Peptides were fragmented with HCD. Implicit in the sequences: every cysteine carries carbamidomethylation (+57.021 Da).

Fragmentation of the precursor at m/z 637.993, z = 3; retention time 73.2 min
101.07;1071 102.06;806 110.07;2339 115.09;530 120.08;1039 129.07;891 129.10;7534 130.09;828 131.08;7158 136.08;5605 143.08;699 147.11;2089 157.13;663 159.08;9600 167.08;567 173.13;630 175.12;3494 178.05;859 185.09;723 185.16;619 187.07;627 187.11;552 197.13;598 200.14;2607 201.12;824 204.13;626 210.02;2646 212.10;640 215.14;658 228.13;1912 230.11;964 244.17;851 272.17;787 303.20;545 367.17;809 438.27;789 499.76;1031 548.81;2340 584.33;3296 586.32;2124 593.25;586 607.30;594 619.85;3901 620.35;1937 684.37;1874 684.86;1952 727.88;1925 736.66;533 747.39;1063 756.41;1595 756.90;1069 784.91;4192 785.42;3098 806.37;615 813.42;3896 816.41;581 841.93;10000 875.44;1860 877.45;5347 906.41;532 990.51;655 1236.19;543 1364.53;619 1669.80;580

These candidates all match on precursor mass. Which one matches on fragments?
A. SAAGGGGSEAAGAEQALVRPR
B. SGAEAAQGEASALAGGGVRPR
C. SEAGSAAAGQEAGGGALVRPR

Choose A, SAAGGGGSEAAGAEQALVRPR. Matching the b and y ions to the spectrum gives 14 for A, 2 for B and 2 for C.

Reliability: 0.99
Ion assignments:
* 101.07 = Imm-Q
* 102.06 = Imm-E
* 115.09 = internal AA-CO
* 129.07 = internal AG
* 131.08 = a2
* 143.08 = internal AA
* 159.08 = b2
* 175.12 = y1
* 212.10 = b3-H2O
* 230.11 = b3
* 272.17 = y2
* 548.81 = y10++
* 584.33 = y11++
* 619.85 = y12++
* 684.37 = y13++
* 684.86 = y13++ M+1
* 727.88 = y14++
* 747.39 = y15-H2O++
* 756.41 = y15++
* 784.91 = y16++
* 813.42 = y17++
* 841.93 = y18++
* 877.45 = y19++